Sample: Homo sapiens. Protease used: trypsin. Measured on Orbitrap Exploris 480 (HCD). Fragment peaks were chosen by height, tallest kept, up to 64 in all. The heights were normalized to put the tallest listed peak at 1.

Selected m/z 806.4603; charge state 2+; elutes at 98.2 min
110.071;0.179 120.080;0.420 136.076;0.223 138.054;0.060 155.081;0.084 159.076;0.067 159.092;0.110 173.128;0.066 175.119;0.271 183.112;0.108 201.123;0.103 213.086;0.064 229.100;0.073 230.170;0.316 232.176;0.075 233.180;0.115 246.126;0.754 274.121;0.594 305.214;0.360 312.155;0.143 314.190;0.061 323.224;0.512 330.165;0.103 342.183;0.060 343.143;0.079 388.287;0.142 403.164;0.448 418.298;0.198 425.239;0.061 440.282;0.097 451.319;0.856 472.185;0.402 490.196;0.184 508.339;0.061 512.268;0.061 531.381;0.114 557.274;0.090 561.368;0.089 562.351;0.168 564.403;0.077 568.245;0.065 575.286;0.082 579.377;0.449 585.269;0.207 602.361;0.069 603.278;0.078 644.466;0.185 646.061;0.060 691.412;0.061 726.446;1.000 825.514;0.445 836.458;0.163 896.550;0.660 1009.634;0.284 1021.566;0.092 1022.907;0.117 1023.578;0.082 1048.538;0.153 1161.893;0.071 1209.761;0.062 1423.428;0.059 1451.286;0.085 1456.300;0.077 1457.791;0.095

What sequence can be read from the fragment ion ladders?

A precursor at m/z 806.4603 with charge 2+ means a neutral mass of 1610.906 Da.

Starting from water plus a proton (19.018), the y series reads from the C-terminus:
y1 451.319: +432.301 = K(+304.21)
y2 579.377: +128.058 = Q
y3 726.446: +147.069 = F
y4 825.514: +99.068 = V
y5 896.550: +71.036 = A
y6 1009.634: +113.084 = L/I
Remaining mass between the last y ion and MH+: 602.28 = an unresolved gap

b series, N-terminal end first, starting from the mass of a proton (1.007):
b2 274.121: +273.114 = possibly C(+57.02) + L/I, or S + W
b3 403.164: +129.043 = E
b4 490.196: +87.032 = S
b5 603.278: +113.082 = L/I

These singly charged ions give only part of the sequence: [273.114 Da]ESLLAVFQK[TMTpro]. L is written for L/I.

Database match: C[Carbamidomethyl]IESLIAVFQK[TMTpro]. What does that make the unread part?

C[Carbamidomethyl]I accounts for the 273.114 gap (calc. 273.115).
Total: 1610.903 Da calculated, 1610.906 Da from the precursor.

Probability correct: 0.99
Ions assigned:
imm(F): 120.080
internal SL-CO: 173.128
internal SL-H2O: 183.112
internal SL: 201.123
a2: 246.126
b2: 274.121
tag ion: 305.214
internal IES-H2O: 312.155
internal IES: 330.165
b3: 403.164
y1: 451.319
b4-H2O: 472.185
b4: 490.196
y2-H2O: 561.368
y2-NH3: 562.351
a5: 575.286
y2: 579.377
b5-H2O: 585.269
b5: 603.278
y3: 726.446
y4: 825.514
y5: 896.550
y6: 1009.634